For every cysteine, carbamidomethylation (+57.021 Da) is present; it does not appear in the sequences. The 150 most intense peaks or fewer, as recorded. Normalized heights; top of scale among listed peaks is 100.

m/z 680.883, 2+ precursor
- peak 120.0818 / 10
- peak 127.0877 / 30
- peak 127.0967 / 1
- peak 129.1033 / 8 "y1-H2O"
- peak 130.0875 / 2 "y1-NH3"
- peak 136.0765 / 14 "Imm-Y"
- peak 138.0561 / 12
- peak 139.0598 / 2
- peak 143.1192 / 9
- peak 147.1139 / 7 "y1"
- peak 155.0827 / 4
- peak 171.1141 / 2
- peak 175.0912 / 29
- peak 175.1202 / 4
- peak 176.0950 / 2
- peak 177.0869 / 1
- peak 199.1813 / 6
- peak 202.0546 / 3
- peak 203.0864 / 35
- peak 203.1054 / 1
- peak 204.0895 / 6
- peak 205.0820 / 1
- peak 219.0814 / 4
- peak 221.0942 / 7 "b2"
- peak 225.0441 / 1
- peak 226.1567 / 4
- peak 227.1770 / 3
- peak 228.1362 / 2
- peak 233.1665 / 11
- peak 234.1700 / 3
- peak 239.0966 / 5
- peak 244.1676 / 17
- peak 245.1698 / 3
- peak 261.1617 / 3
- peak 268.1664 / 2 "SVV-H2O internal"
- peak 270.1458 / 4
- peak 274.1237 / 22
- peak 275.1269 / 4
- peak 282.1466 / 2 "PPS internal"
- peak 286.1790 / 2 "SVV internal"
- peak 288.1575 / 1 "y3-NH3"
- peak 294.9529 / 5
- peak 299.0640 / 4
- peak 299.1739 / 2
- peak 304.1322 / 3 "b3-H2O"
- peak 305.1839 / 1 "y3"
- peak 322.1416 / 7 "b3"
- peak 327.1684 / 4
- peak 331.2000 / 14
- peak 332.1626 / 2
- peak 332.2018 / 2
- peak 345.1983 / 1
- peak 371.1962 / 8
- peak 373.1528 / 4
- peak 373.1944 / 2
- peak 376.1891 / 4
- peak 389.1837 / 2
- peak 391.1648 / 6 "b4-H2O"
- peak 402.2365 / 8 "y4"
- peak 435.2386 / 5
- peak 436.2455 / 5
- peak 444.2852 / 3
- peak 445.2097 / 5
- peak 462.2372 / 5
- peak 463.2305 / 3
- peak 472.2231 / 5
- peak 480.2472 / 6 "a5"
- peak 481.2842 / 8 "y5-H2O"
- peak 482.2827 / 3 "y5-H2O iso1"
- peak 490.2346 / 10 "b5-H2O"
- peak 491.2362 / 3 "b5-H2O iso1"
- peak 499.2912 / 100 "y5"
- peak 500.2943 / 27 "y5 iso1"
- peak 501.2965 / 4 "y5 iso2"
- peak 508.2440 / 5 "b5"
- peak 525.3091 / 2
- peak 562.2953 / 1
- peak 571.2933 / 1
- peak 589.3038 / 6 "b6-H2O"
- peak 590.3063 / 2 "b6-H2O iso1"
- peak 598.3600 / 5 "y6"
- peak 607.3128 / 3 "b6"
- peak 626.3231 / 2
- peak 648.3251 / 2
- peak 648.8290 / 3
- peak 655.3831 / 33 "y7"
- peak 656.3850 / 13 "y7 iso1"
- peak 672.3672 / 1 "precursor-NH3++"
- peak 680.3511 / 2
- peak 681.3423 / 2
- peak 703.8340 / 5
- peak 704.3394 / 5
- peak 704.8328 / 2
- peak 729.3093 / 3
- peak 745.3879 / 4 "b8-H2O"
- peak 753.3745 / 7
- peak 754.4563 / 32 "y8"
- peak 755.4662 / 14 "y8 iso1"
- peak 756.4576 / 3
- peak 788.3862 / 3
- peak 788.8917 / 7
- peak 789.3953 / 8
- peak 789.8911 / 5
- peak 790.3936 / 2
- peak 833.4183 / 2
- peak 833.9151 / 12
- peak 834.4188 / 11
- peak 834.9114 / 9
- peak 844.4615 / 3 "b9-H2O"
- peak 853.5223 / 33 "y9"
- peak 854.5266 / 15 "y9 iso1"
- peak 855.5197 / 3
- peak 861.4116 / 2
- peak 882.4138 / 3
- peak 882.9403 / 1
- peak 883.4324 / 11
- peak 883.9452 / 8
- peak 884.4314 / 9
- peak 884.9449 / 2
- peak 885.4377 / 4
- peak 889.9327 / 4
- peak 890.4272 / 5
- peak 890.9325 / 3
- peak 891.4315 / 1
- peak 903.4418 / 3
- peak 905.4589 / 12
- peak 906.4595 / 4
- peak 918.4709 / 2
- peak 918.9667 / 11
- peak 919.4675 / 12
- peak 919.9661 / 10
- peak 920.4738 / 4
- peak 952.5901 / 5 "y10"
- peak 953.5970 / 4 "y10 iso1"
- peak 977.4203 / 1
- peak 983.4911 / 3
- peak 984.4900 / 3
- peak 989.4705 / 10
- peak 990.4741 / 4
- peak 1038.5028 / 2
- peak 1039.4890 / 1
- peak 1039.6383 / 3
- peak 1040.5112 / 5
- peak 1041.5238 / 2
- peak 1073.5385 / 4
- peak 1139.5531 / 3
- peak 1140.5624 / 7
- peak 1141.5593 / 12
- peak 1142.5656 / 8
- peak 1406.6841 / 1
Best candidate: YGTSVVVGVPPSAK [0.99]
PTMs: none
Monoisotopic mass: 1359.7398 Da
Cleavages seen: 11 of 13
Precursor neutral mass: 1359.751 Da

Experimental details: Organism(s): Homo sapiens. Fragmentation type: HCD.